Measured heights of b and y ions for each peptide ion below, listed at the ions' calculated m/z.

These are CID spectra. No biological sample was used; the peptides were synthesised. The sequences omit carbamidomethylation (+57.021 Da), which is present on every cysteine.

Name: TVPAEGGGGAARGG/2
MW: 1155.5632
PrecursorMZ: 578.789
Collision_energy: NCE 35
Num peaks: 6
201.123 10 b2
478.731 999 y12++
512.762 50 b12++
659.322 30 y9
788.365 20 y10
956.454 110 y12

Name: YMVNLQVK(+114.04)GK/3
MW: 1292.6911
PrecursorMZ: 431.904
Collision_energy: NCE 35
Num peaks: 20
147.113 20 y1
204.134 190 y2
223.640 30 y3++
273.174 80 y4++
295.111 210 b2
337.203 90 y5++
394.180 290 b3
446.272 729 y3
450.767 50 y7++
500.301 759 y8++
508.222 310 b4
545.341 999 y4
545.789 290 b8++
565.821 120 y9++
574.300 10 b9++
621.307 230 b5
673.399 90 y5
749.365 260 b6
786.483 20 y6
848.433 20 b7

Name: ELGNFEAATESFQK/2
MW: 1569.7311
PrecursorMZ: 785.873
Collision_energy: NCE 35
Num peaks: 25
275.171 30 y2
414.198 30 b4
422.240 130 y3
509.272 589 y4
561.267 110 b5
579.277 30 y10++
636.299 20 y11++
638.314 400 y5
664.810 140 y12++
690.309 100 b6
721.352 80 y13++
739.362 889 y6
761.346 60 b7
810.399 799 y7
832.384 100 b8
881.436 999 y8
933.431 60 b9
1010.479 969 y9
1062.474 120 b10
1149.506 40 b11
1157.547 370 y10
1271.590 40 y11
1296.574 30 b12
1328.612 190 y12
1424.633 60 b13

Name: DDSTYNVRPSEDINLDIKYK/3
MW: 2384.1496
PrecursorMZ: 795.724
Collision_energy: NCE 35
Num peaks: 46
231.061 20 b2
310.176 60 y2
318.093 20 b3
333.695 20 y5++
419.141 30 b4
438.271 40 y3
447.258 40 y7++
476.212 20 b8++
503.800 150 y8++
551.355 200 y4
561.314 70 y9++
568.254 30 b10++
582.204 30 b5
625.835 10 y10++
632.776 30 b11++
666.382 200 y5
669.351 20 y11++
690.289 150 b12++
696.247 70 b6
717.877 300 y12++
746.831 70 b13++
779.466 230 y6
803.853 20 b14++
845.462 270 y14++
860.395 70 b15++
893.509 350 y7
902.484 719 y15++
917.908 60 b16++
951.417 230 b8
974.450 50 b17++
984.015 999 y16++
1006.593 70 y8
1034.539 470 y17++
1038.498 20 b18++
1048.469 10 b9
1078.055 500 y18++
1120.029 60 b19++
1121.620 60 y9
1135.501 30 b10
1250.663 10 y10
1264.544 30 b11
1337.695 10 y11
1379.571 80 b12
1434.747 50 y12
1492.655 30 b13
1606.698 10 b14

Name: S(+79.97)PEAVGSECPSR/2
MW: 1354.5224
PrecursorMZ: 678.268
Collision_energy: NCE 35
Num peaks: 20
265.058 40 b2
359.204 170 y3
368.158 10 y6++
394.101 90 b3
446.203 30 y8++
465.138 130 b4
481.722 30 y9++
519.234 230 y4
546.243 100 y10++
564.207 230 b5
594.769 30 y11++
621.228 30 b6
648.277 80 y5
735.309 140 y6
792.331 999 y7
837.303 50 b8
891.399 350 y8
962.436 250 y9
997.333 80 b9
1091.479 10 y10

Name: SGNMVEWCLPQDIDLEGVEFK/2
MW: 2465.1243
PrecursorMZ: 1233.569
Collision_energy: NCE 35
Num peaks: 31
423.224 30 y3
489.213 20 b5
579.314 60 y5
582.793 20 y10++
618.255 30 b6
708.356 40 y6
804.334 40 b7
821.440 70 y7
924.945 20 y15++
936.467 150 y8
964.365 70 b8
989.467 20 y16++
1049.551 80 y9
1077.449 260 b9
1104.521 10 y18++
1161.543 20 y19++
1164.578 60 y10
1174.502 10 b10
1190.053 20 y20++
1292.637 20 y11
1302.561 20 b11
1389.690 999 y12
1417.588 30 b12
1502.774 190 y13
1530.672 60 b13
1645.698 40 b14
1662.804 160 y14
1758.783 20 b15
1848.884 110 y15
1887.825 40 b16
1977.926 70 y16